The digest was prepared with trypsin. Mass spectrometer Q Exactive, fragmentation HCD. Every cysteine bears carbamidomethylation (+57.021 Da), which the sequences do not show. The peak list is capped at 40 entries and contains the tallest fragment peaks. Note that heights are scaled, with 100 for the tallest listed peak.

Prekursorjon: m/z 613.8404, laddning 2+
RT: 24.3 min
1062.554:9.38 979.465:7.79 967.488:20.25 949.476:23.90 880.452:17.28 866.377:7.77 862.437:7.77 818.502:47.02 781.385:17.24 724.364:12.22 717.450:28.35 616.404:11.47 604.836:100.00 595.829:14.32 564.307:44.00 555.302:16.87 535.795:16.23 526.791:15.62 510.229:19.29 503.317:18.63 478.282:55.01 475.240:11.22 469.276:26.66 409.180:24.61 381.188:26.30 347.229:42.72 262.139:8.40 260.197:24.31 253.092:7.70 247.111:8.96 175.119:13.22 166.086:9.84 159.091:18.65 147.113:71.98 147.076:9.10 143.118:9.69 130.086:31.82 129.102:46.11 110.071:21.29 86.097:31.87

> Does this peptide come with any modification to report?
None.

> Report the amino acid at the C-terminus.
Lysine (K).

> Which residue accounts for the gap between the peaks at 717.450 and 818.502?
Here the gap is 101.052, a match for threonine (T) with its residue mass of 101.048.

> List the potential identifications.
VGDHTTLGVSLK
Assignment confidence: near certain

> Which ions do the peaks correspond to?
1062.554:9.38 [b11-H2O] 979.465:7.79 [?] 967.488:20.25 [b10] 949.476:23.90 [b10-H2O] 880.452:17.28 [b9] 866.377:7.77 [?] 862.437:7.77 [b9-H2O] 818.502:47.02 [y8] 781.385:17.24 [b8] 724.364:12.22 [b7] 717.450:28.35 [y7] 616.404:11.47 [y6] 604.836:100.00 [prec-H2O++] 595.829:14.32 [?] 564.307:44.00 [y11++] 555.302:16.87 [y11-H2O++] 535.795:16.23 [y10++] 526.791:15.62 [y10-H2O++] 510.229:19.29 [b5] 503.317:18.63 [y5] 478.282:55.01 [y9++] 475.240:11.22 [b10-H2O++] 469.276:26.66 [y9-H2O++] 409.180:24.61 [b4] 381.188:26.30 [a4] 347.229:42.72 [y3] 262.139:8.40 [?] 260.197:24.31 [y2] 253.092:7.70 [internal-DH] 247.111:8.96 [?] 175.119:13.22 [?] 166.086:9.84 [?] 159.091:18.65 [?] 147.113:71.98 [y1] 147.076:9.10 [?] 143.118:9.69 [?] 130.086:31.82 [y1-NH3] 129.102:46.11 [a2] 110.071:21.29 [H immonium] 86.097:31.87 [L/I immonium]

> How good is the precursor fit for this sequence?
That is an error of -0.3 ppm, since the calculated m/z is 613.8406.

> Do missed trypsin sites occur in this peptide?
No missed sites.

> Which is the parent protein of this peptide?
Aminopeptidase (PSYICH_LOCUS12118, A0A9P0D8E9), residues 671 to 682 (shared; other genes: 1).

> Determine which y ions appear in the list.
y1, y2, y3, y5, y6, y7, y8, y9, y10 and y11.